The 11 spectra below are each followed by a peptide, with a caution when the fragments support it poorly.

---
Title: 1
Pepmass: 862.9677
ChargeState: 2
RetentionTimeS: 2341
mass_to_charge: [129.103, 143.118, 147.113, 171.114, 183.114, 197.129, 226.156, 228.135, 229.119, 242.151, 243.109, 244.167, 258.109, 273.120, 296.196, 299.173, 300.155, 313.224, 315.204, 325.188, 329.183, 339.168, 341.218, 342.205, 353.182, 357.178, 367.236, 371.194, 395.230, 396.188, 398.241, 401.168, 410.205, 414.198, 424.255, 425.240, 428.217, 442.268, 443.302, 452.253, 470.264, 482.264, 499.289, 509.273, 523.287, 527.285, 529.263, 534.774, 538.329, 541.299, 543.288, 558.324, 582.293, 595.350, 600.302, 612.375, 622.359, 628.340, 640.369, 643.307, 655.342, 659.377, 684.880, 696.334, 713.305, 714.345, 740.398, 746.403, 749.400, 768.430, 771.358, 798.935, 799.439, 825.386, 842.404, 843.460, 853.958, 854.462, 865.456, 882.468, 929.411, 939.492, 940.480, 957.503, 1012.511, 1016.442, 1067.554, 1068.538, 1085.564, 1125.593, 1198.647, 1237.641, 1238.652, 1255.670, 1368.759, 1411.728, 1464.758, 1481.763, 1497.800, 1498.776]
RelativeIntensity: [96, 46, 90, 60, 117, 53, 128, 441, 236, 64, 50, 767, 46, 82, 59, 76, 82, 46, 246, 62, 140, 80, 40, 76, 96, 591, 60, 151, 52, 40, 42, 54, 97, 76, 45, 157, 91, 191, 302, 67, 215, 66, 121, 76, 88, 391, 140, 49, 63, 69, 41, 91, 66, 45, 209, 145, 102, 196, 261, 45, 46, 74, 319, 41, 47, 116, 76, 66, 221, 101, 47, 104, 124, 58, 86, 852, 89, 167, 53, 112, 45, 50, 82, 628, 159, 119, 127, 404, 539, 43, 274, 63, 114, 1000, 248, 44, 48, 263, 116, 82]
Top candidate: GAVELGIQNPSTDKAPK, probability 99%
Precursor mass error: +6.0 ppm
Share of listed intensity explained: 81%
From protein: Myosin light chain kinase 2, skeletal/cardiac muscle (MYLK2, Q9H1R3)
Precursor neutral mass: 1723.921 Da
Order taken from the database: G1-A2
Peak identities:
- y1-H2O, 129.103
- int AV-CO, 143.118
- y1, 147.113
- int AV, 171.114
- y2-H2O, 226.156
- b3, 228.135
- int VE, 229.119
- int IQ, 242.151
- int QN, 243.109
- y2, 244.167
- int GIQ, 299.173
- int AVE, 300.155
- y3, 315.204
- a4, 329.183
- b4-H2O, 339.168
- int VEL, 342.205
- b4, 357.178
- int PSTD, 401.168
- a5, 442.268
- y4, 443.302
- b5-H2O, 452.253
- b5, 470.264
- a6, 499.289
- b6-H2O, 509.273
- b6, 527.285
- int PSTDK, 529.263
- y10-NH3 2+, 534.774
- y5-NH3, 541.299
- y10 2+, 543.288
- y5, 558.324
- int PSTDKA, 600.302
- a7, 612.375
- b7-H2O, 622.359
- y12 2+, 628.340
- b7, 640.369
- y6, 659.377
- y13 2+, 684.880
- y14-H2O 2+, 740.398
- y7, 746.403
- y14 2+, 749.400
- b8, 768.430
- y15 2+, 798.935
- y15 2+ iso1, 799.439
- y8, 843.460
- prec-H2O 2+, 853.958
- prec-H2O 2+ iso1, 854.462
- b9, 882.468
- y9-H2O, 939.492
- y9-NH3, 940.480
- y9, 957.503
- y10-H2O, 1067.554
- y10-NH3, 1068.538
- y10, 1085.564
- y11, 1198.647
- y12-NH3, 1238.652
- y12, 1255.670
- y13, 1368.759
- b15, 1481.763
- y14, 1497.800

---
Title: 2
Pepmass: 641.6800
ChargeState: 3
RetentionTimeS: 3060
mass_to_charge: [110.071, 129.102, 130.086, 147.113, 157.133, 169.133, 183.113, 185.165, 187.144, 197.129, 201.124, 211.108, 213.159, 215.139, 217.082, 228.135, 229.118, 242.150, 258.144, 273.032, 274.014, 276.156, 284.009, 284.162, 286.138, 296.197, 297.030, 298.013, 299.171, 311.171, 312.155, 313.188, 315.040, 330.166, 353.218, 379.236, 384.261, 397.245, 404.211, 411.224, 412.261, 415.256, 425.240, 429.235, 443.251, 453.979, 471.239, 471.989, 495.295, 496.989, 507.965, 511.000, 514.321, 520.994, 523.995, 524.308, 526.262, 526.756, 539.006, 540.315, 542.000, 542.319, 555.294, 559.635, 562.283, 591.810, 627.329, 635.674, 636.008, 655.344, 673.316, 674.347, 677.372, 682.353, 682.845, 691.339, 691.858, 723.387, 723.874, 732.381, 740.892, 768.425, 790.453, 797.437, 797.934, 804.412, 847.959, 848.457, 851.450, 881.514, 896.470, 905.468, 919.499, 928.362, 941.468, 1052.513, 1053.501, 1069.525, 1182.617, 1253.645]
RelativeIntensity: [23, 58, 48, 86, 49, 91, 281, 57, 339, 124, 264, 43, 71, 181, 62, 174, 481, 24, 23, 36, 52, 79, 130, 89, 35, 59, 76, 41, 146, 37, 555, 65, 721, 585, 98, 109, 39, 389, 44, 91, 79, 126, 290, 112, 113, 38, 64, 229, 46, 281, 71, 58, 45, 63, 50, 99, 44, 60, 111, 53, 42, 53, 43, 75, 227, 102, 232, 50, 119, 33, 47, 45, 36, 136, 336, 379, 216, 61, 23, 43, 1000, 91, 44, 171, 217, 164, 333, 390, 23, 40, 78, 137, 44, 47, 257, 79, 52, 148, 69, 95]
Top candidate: LDTIVQAIQHIEGTQEK, probability 99%
Precursor mass error: +3.8 ppm
Share of listed intensity explained: 65%
From protein: Transcription factor AP-4 (TFAP4, Q01664)
Precursor neutral mass: 1922.018 Da
Order taken from the database: I11-E12, G13-T14
Peak identities:
- imm H, 110.071
- y1-H2O, 129.102
- y1-NH3, 130.086
- y1, 147.113
- int IV-CO, 185.165
- int TI-CO, 187.144
- int TI-H2O, 197.129
- a2, 201.124
- b2-H2O, 211.108
- int IV, 213.159
- int TI, 215.139
- int DT, 217.082
- int VQ, 228.135
- b2, 229.118
- int IQ, 242.150
- y2-H2O, 258.144
- y2, 276.156
- int VQA, 299.171
- b3-H2O, 312.155
- int QAI, 313.188
- b3, 330.166
- y3, 404.211
- a4, 415.256
- b4-H2O, 425.240
- int DTIV, 429.235
- b4, 443.251
- y8 2+, 471.239
- a5, 514.321
- b5-H2O, 524.308
- y9-H2O 2+, 526.262
- y9-NH3 2+, 526.756
- b5, 542.319
- y5, 562.283
- y10 2+, 591.810
- y11 2+, 627.329
- prec-H2O 3+, 635.674
- prec-NH3 3+, 636.008
- y6-H2O, 673.316
- y12-H2O 2+, 682.353
- y12-NH3 2+, 682.845
- y13-NH3 2+, 732.381
- y13 2+, 740.892
- y14 2+, 797.437
- y14 2+ iso1, 797.934
- y7, 804.412
- y15 2+, 847.959
- y15 2+ iso1, 848.457
- y16-H2O 2+, 896.470
- y16 2+, 905.468
- y8, 941.468
- y9, 1069.525
- y10, 1182.617
- y11, 1253.645

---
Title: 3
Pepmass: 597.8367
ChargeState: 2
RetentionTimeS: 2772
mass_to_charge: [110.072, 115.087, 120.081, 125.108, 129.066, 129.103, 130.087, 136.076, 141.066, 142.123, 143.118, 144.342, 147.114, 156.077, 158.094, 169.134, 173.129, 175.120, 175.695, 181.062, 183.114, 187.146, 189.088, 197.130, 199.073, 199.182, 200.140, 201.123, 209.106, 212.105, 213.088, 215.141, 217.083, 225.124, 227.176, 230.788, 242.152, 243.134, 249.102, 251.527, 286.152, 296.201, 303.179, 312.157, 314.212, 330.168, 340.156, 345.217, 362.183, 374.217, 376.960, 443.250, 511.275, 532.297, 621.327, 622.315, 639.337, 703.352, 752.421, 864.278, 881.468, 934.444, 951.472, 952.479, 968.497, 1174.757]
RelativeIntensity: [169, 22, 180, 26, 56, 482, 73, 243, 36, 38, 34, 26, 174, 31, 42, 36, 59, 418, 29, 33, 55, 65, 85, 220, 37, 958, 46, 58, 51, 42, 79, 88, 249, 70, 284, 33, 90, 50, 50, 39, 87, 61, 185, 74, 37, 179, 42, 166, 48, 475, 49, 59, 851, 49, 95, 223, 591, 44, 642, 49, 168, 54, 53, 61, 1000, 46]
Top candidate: LLSELQHAQR, probability 99%
Precursor mass error: +6.0 ppm
Share of listed intensity explained: 73%
From protein: Guanylate-binding protein 5 (GBP5, Q96PP8)
Precursor neutral mass: 1193.659 Da
Order taken from the database: none
Peak identities:
- imm H, 110.072
- y1-NH3, 158.094
- int LS-CO, 173.129
- y1, 175.120
- int LS-H2O, 183.114
- int SE-CO, 189.088
- int SE-H2O, 199.073
- a2, 199.182
- int LS, 201.123
- int HA, 209.106
- int EL-CO, 215.141
- int SE, 217.083
- int EL-H2O, 225.124
- b2, 227.176
- int LQ, 242.152
- int EL, 243.134
- y2-NH3, 286.152
- b3-H2O, 296.201
- y2, 303.179
- int LSE-H2O, 312.157
- b3, 314.212
- int LSE, 330.168
- y3, 374.217
- b4, 443.250
- y4, 511.275
- y5-NH3, 622.315
- y5, 639.337
- y6, 752.421
- y7, 881.468
- y8-NH3, 951.472
- y8-NH3 iso1, 952.479
- y8, 968.497

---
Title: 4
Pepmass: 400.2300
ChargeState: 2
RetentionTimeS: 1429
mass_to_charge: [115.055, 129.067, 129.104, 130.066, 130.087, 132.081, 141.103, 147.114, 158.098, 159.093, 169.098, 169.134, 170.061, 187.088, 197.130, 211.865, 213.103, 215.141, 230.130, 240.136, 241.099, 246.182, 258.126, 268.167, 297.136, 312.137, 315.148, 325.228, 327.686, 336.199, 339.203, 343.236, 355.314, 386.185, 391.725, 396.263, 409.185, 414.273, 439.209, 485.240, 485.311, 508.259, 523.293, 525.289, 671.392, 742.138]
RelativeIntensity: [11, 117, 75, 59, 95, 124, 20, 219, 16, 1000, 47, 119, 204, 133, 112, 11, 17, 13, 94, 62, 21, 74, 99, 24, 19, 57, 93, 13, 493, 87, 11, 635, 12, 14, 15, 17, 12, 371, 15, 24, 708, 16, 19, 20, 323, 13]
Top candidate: GAWAAPVK, probability 99%
Precursor mass error: +8.3 ppm
Share of listed intensity explained: 86%
From protein: Alpha-ketoglutarate-dependent dioxygenase alkB homolog 3 (ALKBH3, Q96Q83)
Precursor neutral mass: 798.445 Da
Order taken from the database: G1-A2
Peak identities:
- b2, 129.067
- y1-H2O, 129.104
- y1-NH3, 130.087
- int AP-CO, 141.103
- y1, 147.114
- imm W, 159.093
- int AP, 169.098
- int PV-CO, 169.134
- int PV, 197.130
- int AW-CO, 230.130
- int AAP, 240.136
- y2, 246.182
- int AW, 258.126
- int APV, 268.167
- b3-H2O, 297.136
- b3, 315.148
- y3-H2O, 325.228
- y6-NH3 2+, 327.686
- y6 2+, 336.199
- int AAPV, 339.203
- y3, 343.236
- b4, 386.185
- y4-H2O, 396.263
- y4, 414.273
- b5-H2O, 439.209
- y5, 485.311
- y6, 671.392

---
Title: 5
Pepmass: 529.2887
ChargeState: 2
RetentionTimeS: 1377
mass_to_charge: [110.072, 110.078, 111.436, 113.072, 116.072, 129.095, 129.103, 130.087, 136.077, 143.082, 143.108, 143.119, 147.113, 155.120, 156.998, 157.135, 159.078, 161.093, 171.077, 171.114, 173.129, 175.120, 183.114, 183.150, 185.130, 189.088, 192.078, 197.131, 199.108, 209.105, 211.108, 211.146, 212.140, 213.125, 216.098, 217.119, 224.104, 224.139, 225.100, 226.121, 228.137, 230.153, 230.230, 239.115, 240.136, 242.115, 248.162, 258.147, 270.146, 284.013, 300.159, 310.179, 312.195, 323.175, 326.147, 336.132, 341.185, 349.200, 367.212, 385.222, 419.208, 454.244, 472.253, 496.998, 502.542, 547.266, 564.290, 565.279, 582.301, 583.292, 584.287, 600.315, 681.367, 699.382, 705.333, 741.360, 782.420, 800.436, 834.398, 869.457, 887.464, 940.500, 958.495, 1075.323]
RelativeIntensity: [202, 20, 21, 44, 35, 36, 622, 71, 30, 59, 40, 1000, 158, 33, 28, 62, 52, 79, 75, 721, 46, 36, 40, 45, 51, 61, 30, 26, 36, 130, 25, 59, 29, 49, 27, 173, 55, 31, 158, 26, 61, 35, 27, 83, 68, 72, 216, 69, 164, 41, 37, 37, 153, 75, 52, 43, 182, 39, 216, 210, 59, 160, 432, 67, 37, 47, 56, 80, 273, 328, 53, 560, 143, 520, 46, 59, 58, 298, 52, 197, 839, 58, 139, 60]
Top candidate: VASTVQSHTK, probability 99%
Precursor mass error: +6.1 ppm
Share of listed intensity explained: 76%
From protein: Guanylate-binding protein 5 (GBP5, Q96PP8)
Precursor neutral mass: 1056.563 Da
Order taken from the database: none
Peak identities:
- imm H, 110.072
- y1-H2O, 129.103
- y1-NH3, 130.087
- a2, 143.119
- y1, 147.113
- int AS, 159.078
- int ST-CO, 161.093
- int ST-H2O, 171.077
- b2, 171.114
- int ST, 189.088
- int QS, 216.098
- int SH, 225.100
- int VQ, 228.137
- a3, 230.153
- int HT, 239.115
- b3-H2O, 240.136
- y2, 248.162
- b3, 258.147
- int SHT, 326.147
- b4-H2O, 341.185
- y3-H2O, 367.212
- y3, 385.222
- y4-H2O, 454.244
- y4, 472.253
- y5-H2O, 582.301
- y5-NH3, 583.292
- y5, 600.315
- y6-H2O, 681.367
- y6, 699.382
- y7-H2O, 782.420
- y7, 800.436
- y8-H2O, 869.457
- y8, 887.464
- y9, 958.495

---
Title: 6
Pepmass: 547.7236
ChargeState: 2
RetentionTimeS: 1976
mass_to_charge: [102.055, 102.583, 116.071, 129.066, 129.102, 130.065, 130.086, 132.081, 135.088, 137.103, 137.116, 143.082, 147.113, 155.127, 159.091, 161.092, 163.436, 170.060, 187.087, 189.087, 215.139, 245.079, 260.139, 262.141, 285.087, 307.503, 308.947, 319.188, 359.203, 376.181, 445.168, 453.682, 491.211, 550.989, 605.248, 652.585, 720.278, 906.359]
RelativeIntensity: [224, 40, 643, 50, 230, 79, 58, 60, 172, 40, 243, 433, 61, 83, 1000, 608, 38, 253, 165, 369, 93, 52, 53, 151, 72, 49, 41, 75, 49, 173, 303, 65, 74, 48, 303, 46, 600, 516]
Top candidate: STWDNDNDK, probability 99%
Precursor mass error: +1.3 ppm
Share of listed intensity explained: 59%
From protein: Fibrinogen gamma chain (FGG, P02679)
Precursor neutral mass: 1093.433 Da
Order taken from the database: S1-T2
Peak identities:
- y1-H2O, 129.102
- y1-NH3, 130.086
- y1, 147.113
- imm W, 159.091
- a2, 161.092
- b2, 189.087
- y2, 262.141
- y3, 376.181
- y7-NH3 2+, 445.168
- y7 2+, 453.682
- y4, 491.211
- y5, 605.248
- y6, 720.278
- y7, 906.359

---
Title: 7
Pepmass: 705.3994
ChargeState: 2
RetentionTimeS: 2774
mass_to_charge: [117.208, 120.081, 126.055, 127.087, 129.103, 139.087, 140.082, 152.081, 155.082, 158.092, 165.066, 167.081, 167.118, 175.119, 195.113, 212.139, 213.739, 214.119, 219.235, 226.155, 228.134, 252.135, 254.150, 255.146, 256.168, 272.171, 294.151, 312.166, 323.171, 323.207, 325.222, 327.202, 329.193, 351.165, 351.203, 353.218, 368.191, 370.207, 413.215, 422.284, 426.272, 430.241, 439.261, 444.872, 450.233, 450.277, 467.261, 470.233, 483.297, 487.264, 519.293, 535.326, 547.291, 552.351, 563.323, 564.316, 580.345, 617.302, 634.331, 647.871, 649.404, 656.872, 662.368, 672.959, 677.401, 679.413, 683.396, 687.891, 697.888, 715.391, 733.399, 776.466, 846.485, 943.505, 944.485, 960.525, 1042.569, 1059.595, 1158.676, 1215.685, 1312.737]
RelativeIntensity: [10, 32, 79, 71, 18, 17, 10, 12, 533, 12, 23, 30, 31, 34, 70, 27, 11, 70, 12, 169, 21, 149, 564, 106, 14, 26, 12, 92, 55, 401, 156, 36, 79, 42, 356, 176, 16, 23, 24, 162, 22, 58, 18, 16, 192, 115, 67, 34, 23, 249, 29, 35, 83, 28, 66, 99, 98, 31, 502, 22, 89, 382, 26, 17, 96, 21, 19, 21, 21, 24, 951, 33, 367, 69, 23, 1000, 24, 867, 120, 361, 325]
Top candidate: PPGVVNIVFGTGPR, probability 99%
Precursor mass error: +1.1 ppm
Share of listed intensity explained: 84%
From protein: 2-aminomuconic semialdehyde dehydrogenase (ALDH8A1, Q9H2A2)
Precursor neutral mass: 1408.784 Da
Order taken from the database: none
Peak identities:
- imm F, 120.081
- int PG-CO, 127.087
- int PG, 155.082
- y1-NH3, 158.092
- a2, 167.118
- y1, 175.119
- b2, 195.113
- int VN, 214.119
- int NI, 228.134
- b3, 252.135
- int PGV, 254.150
- y2-NH3, 255.146
- int GVV, 256.168
- y2, 272.171
- y3-NH3, 312.166
- a4, 323.207
- int VNI, 327.202
- y3, 329.193
- b4, 351.203
- int PGVV, 353.218
- int GVVN, 370.207
- y4-NH3, 413.215
- int VVNI, 426.272
- y4, 430.241
- int PGVVN, 467.261
- y5-NH3, 470.233
- y5, 487.264
- b6-NH3, 547.291
- b6, 564.316
- int PGVVNI, 580.345
- y6-NH3, 617.302
- y6, 634.331
- y13-H2O 2+, 647.871
- a7, 649.404
- y13 2+, 656.872
- b7, 677.401
- y7-H2O, 715.391
- y7, 733.399
- b8, 776.466
- y8, 846.485
- y9-NH3, 943.505
- y9, 960.525
- y10-NH3, 1042.569
- y10, 1059.595
- y12, 1215.685
- y13, 1312.737

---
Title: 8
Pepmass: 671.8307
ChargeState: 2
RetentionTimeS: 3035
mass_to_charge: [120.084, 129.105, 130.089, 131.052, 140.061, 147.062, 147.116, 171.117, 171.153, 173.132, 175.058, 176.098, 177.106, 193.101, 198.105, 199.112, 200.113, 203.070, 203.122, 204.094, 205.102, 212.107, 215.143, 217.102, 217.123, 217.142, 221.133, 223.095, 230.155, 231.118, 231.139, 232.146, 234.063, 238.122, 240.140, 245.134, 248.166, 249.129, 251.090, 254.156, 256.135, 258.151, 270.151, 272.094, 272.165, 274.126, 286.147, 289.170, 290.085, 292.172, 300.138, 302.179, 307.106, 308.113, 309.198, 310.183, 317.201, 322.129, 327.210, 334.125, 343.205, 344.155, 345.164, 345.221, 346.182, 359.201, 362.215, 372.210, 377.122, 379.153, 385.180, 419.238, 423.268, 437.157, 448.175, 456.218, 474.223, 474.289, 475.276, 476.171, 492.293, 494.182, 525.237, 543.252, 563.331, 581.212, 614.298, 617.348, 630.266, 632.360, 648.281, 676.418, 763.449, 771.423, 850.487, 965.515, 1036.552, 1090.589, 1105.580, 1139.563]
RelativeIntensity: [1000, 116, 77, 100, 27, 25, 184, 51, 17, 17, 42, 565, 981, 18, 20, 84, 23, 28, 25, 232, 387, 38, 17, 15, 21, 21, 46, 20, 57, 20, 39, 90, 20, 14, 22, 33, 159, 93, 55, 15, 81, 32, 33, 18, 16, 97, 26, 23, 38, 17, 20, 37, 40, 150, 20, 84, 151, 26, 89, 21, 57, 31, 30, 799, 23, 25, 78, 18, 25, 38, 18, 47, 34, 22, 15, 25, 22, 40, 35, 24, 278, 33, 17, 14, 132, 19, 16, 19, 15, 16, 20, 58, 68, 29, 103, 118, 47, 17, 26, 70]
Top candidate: FC[Carbamidomethyl]ANSSLAFPTK, probability 60%
Precursor neutral mass: 1341.647 Da
Peak identities:
- imm F, 120.084
- y7, 763.449

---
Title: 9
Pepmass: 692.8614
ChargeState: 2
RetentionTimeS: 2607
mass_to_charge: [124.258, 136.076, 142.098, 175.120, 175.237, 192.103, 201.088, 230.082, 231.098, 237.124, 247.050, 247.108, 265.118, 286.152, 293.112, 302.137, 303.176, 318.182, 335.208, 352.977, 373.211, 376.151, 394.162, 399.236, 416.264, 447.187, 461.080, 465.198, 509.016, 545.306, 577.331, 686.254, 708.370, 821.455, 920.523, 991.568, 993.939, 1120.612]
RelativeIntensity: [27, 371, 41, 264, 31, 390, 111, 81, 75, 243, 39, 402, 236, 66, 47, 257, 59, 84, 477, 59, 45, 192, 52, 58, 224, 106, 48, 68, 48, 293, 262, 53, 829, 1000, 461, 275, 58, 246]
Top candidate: YTEAVIYEIQR, probability 99%
Precursor mass error: +3.5 ppm
Share of listed intensity explained: 77%
From protein: Cytochrome P450 2B6 (CYP2B6, P20813)
Precursor neutral mass: 1383.708 Da
Order taken from the database: Y1-T2
Peak identities:
- imm Y, 136.076
- y1, 175.120
- int EA, 201.088
- int TE, 231.098
- a2, 237.124
- b2-H2O, 247.108
- b2, 265.118
- y2-NH3, 286.152
- int YE, 293.112
- int TEA, 302.137
- y2, 303.176
- b3-H2O, 376.151
- b3, 394.162
- y3-NH3, 399.236
- y3, 416.264
- b4-H2O, 447.187
- b4, 465.198
- y4, 545.306
- y5, 708.370
- y6, 821.455
- y7, 920.523
- y8, 991.568
- y9, 1120.612

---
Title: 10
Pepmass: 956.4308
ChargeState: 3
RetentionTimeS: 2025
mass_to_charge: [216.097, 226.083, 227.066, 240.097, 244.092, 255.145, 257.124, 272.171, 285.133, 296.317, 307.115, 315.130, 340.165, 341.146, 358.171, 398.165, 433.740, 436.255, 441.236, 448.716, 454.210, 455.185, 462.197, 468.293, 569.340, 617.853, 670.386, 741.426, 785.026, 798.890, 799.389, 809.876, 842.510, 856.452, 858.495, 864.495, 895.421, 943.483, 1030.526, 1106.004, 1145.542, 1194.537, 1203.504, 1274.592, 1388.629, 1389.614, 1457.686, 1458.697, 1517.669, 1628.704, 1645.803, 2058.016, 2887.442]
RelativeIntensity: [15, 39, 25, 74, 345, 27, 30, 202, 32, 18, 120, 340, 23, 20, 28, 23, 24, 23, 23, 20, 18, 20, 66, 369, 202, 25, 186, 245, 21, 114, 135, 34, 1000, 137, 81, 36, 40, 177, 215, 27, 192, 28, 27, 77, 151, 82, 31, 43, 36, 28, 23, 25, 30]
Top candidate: LETKDQAFC[Carbamidomethyl]KQENEDSSDATTPVPR at M+1, probability 30%; LETKDQ[Deamidated]AFC[Carbamidomethyl]KQENEDSSDATTPVPR, probability 25%; LETKDQAFC[Carbamidomethyl]KQ[Deamidated]ENEDSSDATTPVPR, probability 20%; LETKDQAFC[Carbamidomethyl]KQEN[Deamidated]EDSSDATTPVPR, probability 10%
From protein: Nuclear factor related to kappa-B-binding protein (NFRKB, Q6P4R8)
Precursor neutral mass: 2866.271 Da (M+1 peak)
Peak identities under the best match:
- int DQ-CO, 216.097
- int DQ, 244.092
- y2-NH3, 255.145
- y2, 272.171
- int DQA, 315.130
- int DQAF, 462.197
- y4, 468.293
- y5, 569.340
- y6, 670.386
- y7, 741.426
- y8, 856.452
- y9, 943.483
- y11, 1145.542
- y12, 1274.592
- y13, 1388.629
- y14, 1517.669
- y15-NH3, 1628.704

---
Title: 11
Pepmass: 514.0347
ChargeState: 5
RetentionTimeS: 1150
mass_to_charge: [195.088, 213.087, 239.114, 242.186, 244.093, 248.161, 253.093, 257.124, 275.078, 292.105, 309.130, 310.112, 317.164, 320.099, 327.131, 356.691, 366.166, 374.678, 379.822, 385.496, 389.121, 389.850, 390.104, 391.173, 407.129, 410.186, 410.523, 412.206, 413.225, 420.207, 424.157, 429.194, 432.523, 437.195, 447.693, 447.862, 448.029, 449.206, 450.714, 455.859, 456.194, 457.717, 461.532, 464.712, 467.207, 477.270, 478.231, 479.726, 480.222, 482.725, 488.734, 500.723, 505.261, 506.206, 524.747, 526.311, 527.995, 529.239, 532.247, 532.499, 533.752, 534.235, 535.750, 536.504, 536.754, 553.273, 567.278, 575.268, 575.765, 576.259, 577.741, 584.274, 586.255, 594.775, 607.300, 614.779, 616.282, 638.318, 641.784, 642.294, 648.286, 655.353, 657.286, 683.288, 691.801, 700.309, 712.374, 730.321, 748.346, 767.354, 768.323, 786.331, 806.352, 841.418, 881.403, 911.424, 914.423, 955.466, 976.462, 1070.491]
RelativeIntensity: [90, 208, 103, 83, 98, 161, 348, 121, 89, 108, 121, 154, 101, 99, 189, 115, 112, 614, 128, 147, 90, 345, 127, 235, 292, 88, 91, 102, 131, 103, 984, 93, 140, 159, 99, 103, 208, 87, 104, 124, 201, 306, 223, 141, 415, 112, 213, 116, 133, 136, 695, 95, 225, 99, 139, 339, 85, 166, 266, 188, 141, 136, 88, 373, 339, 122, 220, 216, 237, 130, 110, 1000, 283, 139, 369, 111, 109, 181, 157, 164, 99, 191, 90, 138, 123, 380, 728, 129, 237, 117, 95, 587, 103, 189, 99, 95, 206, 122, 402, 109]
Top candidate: NGHDPGRGHQDLDPDNEGELRHT, probability 99%
Precursor mass error: +1.2 ppm
Share of listed intensity explained: 47%
From protein: Zinc transporter ZIP10 (SLC39A10, Q9ULF5)
Precursor neutral mass: 2565.137 Da
Order taken from the database: N1-H3, P5-H9, Q10-D11, H22-T23
Peak identities:
- int GH, 195.088
- int DP, 213.087
- y2-H2O, 239.114
- int QD, 244.093
- int HD, 253.093
- y2, 257.124
- b3-NH3, 292.105
- b3, 309.130
- int PDN, 327.131
- y6 2+, 356.691
- y10 3+, 389.850
- b11 3+, 391.173
- b4-NH3, 407.129
- y7-H2O 2+, 412.206
- y3, 413.225
- b4, 424.157
- b9-NH3 2+, 456.194
- b9 2+, 464.712
- b13 3+, 467.207
- y8 2+, 478.231
- int PGRGH, 505.261
- y4, 526.311
- y9 2+, 535.750
- y10-H2O 2+, 575.268
- y10-NH3 2+, 575.765
- b11-NH3 2+, 577.741
- y10 2+, 584.274
- b11 2+, 586.255
- y5-NH3, 638.318
- y11 2+, 641.784
- prec 4+, 642.294
- y5, 655.353
- b13-NH3 2+, 691.801
- b13 2+, 700.309
- y6, 712.374
- b15 2+, 806.352
- y7, 841.418
- y8, 955.466
- y9, 1070.491

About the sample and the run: Source species: Homo sapiens. Frag. method: HCD.